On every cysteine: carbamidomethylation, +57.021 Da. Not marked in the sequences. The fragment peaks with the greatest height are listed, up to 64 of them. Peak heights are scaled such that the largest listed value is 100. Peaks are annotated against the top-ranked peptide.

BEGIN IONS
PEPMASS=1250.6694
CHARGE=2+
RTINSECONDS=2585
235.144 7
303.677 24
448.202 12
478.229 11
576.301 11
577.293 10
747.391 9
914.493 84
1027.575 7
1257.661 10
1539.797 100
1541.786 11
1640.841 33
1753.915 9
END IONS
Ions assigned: 235.144 (a2), 448.202 (y4), 478.229 (b4), 576.301 (y5), 577.293 (b5), 747.391 (b7), 914.493 (y8), 1027.575 (y9), 1539.797 (y15), 1640.841 (y16), 1753.915 (y17)
Likeliest peptide: VYSQVGLLTPGEASALPQIKGDEK
P(correct): 0.90
Other possibilities: none in contention
Molecular formula: C111H182N28O37
Mass error: +0.9 ppm
Explained intensity: 87%
Cleavages seen: 9 of 23
Protein: Argininosuccinate synthase (argG, A0AAQ0JMH3)
Residues whose order the peaks leave open: V1-Q4, G6-L7, P10-A15, P17-I19, G21-K24

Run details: Origin (species): Burkholderia sp. H5.7(2011). Recorded for this sample: strain: SRS-46; genome: SAMN08567954; material: cells; treatment: uranyl nitrate; dose: 1000 µM uranium; time: 1 day; medium: 4 M medium with 0.04% yeast extract. Proteins were cut into peptides with trypsin. Analysis was carried out on Q Exactive.